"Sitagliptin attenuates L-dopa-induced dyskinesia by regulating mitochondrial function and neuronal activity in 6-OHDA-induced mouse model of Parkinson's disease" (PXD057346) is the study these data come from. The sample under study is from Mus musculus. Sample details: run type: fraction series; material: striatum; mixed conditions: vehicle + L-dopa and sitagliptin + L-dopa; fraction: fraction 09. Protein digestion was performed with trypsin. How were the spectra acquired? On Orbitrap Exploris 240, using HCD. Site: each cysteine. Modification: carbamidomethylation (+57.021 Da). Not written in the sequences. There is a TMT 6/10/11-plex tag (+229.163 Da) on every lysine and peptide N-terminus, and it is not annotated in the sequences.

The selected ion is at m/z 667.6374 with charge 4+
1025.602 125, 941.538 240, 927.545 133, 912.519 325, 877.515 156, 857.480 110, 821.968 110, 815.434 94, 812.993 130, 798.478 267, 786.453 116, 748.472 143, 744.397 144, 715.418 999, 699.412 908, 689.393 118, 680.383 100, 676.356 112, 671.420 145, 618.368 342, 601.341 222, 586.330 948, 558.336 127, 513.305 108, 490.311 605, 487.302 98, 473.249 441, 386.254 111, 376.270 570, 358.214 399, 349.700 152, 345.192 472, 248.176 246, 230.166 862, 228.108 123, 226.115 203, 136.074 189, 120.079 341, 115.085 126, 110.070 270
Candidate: DQLIVNLLKEEQAPQNK, probability 0.99
Modifications: only the fixed ones
Intensity explained: 81%
Cleavages seen: 15 of 16
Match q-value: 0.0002
Organism: Mus musculus
Assigned peaks: y1 at 376.270, y2 at 490.311, y3 at 618.368, y4 at 715.418, y4²⁺ at 358.214, y5 at 786.453, y10²⁺ at 821.968, b1 at 345.192, b2 at 473.249, b3 at 586.330, b4 at 699.412, b5 at 798.478, b6 at 912.519, b7 at 1025.602, b9²⁺ at 748.472, b10²⁺ at 812.993, b11²⁺ at 877.515, b12²⁺ at 941.538, y3-NH3 at 601.341, y4-NH3²⁺ at 349.700, a3 at 558.336, a4 at 671.420, internal-PQ at 226.115, internal-KE at 487.302, internal-KEEQ at 744.397, tag ion at 230.166